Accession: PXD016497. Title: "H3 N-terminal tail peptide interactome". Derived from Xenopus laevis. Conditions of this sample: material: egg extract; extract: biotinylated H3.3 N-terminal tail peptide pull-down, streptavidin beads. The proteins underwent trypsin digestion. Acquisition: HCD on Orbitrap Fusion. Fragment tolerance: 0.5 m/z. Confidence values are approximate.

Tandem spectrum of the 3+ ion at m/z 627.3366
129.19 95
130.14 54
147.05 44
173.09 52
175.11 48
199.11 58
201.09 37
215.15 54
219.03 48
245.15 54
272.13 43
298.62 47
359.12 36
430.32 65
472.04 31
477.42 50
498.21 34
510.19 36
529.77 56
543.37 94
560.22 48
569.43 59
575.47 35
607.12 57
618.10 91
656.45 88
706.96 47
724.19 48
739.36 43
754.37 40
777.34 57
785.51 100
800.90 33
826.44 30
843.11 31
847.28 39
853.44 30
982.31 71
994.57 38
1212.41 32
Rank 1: IPGMPSGVDQLELLASPR
Confidence: 99%
Modifications: none
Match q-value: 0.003
Precursor neutral mass: 1878.988 Da
Annotated peaks:
175.11 → y1
272.13 → y2
359.12 → y3
430.32 → y4
543.37 → y5
656.45 → y6
785.51 → y7
739.36 → b8
853.44 → b17^2+